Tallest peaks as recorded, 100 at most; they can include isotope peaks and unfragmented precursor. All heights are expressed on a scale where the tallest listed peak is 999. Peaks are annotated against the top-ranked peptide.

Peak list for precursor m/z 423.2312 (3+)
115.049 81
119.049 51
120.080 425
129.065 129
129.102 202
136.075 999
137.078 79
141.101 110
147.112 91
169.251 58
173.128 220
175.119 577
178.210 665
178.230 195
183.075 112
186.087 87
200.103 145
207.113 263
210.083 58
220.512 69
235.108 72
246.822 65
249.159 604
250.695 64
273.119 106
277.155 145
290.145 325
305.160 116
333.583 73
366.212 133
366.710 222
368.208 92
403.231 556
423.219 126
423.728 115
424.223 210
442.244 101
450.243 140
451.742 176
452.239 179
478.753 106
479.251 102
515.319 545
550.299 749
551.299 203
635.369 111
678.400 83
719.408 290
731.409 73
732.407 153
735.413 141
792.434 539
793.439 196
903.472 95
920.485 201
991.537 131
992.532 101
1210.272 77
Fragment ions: 175.119 (y1) | 290.145 (y2) | 403.231 (y3) | 550.299 (y4) | 792.434 (y5) | 920.485 (y6) | 991.537 (y7) | 277.155 (b2) | 273.119 (y2-NH3) | 903.472 (y6-NH3) | 451.742 (y6-H2O^2) | 452.239 (y6-NH3^2) | 249.159 (a2) | 200.103 (internal AQ) | 207.113 (internal YA-CO) | 235.108 (internal YA) | 120.080 (F immonium) | 136.075 (Y immonium) | 137.078 (Y immonium 13C) | 551.299 (y4 13C) | 793.439 (y5 13C) | 992.532 (y7 13C)
Possible identities:
  IYAQK[GG]FIDR, 99%
Mods: a diglycine remnant of ubiquitin on K5
Molecular formula: C58H90N16O16
Monoisotopic mass: 1266.6721 Da
Error: -0.2 ppm
Intensity explained: 57%
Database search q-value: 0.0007
Source protein: DNA-directed RNA polymerase II subunit RPB2 (POLR2B, P30876)
Species: Homo sapiens
Order not fixed by the main ion series: I1-Y2

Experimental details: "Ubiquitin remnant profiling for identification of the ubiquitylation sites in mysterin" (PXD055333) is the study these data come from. The specimen is from Homo sapiens. Sample conditions: strain: HEK293T; material: cells; genotype: mysterin RING finger mutant (H4014N) overexpression; extract: K-ε-GG ubiquitin remnant peptide enrichment. Cleavage enzyme: trypsin. Instrument: Orbitrap Fusion Lumos (fragmentation by HCD).